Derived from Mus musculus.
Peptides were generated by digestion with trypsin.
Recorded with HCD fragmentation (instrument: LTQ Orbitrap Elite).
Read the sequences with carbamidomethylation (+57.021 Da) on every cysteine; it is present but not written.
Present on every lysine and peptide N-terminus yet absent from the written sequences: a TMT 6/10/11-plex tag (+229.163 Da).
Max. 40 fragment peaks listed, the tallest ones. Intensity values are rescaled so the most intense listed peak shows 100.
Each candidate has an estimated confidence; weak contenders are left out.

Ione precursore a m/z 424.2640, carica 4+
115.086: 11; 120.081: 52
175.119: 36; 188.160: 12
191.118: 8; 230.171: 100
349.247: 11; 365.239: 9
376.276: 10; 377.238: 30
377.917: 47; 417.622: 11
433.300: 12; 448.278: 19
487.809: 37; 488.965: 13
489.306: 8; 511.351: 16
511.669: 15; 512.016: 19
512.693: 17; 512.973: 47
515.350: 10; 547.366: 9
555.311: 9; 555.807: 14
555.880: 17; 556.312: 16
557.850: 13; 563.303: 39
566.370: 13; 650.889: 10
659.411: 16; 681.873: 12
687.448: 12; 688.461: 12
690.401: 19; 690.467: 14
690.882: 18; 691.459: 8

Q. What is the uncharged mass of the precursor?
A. 1693.027 Da = 4 × (m/z − 1.00728).

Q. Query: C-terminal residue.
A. R = arginine.

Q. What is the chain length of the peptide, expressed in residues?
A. Residue count: 9.

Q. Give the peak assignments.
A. y1+ at 175.119, y6++ at 566.370, y6+++ at 377.917, y8++ at 659.411, b1+ at 377.238, b2+ at 448.278, b3+ at 563.303, y2-NH3+ at 515.350, y8-NH3++ at 650.889, a1+ at 349.247, immonium F at 120.081, tag ion at 230.171

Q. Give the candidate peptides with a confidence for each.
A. FADGGQKKR [strong]

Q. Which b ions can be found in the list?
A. b1, b2 and b3.

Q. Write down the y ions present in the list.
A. y1, y6 and y8.

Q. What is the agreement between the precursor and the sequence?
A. Referenced to the computed m/z of 424.2634, the error is +1.5 ppm.

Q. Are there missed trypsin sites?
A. 2 (after K7 and K8).